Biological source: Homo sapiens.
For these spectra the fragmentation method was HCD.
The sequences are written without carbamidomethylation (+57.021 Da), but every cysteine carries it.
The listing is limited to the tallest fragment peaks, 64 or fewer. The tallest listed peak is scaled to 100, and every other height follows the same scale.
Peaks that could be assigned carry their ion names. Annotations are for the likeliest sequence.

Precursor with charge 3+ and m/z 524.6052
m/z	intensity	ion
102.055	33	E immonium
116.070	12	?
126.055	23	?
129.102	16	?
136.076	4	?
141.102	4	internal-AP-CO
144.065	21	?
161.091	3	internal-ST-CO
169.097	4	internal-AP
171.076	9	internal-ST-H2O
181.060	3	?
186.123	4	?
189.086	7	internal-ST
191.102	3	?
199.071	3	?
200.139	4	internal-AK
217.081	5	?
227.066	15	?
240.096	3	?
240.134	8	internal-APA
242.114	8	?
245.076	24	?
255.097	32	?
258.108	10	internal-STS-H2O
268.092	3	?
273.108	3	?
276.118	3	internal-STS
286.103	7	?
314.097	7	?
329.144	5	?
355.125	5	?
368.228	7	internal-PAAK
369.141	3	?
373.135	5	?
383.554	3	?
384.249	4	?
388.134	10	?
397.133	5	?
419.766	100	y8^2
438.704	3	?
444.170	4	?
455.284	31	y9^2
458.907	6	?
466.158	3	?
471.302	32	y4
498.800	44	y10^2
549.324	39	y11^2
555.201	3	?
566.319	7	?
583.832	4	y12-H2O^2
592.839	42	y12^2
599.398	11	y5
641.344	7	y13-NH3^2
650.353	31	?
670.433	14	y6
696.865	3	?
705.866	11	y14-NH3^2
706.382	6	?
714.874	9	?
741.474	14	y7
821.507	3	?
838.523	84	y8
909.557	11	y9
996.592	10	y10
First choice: (carb)-TENSTSAPAAKPKRA [90%]
Mods: carbamylation on the N-terminus; Bond coverage: 9 of 14; Taxon: Homo sapiens; Order not shown by the fragments: T1-N3, P12-A15